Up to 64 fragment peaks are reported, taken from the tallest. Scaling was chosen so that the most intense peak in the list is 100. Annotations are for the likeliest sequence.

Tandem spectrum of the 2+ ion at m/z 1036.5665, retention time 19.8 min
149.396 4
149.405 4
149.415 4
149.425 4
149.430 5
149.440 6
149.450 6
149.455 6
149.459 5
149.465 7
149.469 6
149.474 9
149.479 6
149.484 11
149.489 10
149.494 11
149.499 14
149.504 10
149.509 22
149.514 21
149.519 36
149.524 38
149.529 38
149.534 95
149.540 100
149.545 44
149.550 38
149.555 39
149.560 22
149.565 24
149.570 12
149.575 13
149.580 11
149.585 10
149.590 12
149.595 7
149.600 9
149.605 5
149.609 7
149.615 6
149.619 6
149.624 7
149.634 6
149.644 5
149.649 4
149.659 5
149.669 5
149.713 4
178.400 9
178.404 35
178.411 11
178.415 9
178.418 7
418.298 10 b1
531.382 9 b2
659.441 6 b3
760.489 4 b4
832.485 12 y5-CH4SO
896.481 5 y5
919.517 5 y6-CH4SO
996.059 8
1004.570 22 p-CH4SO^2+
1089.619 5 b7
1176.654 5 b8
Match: (+304.21)-LLQTTNNSPM(+15.99)NSK(+304.21), 45%; alternatively other, 55%
Observed mass: 2071.118 Da

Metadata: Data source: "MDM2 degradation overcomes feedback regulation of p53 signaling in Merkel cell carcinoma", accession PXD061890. Taxon: Homo sapiens. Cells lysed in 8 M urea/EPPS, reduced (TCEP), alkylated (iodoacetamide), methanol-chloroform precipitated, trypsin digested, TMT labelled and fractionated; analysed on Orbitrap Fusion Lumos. For digestion, trypsin was used. Instrument and fragmentation method: Orbitrap Fusion Lumos, HCD.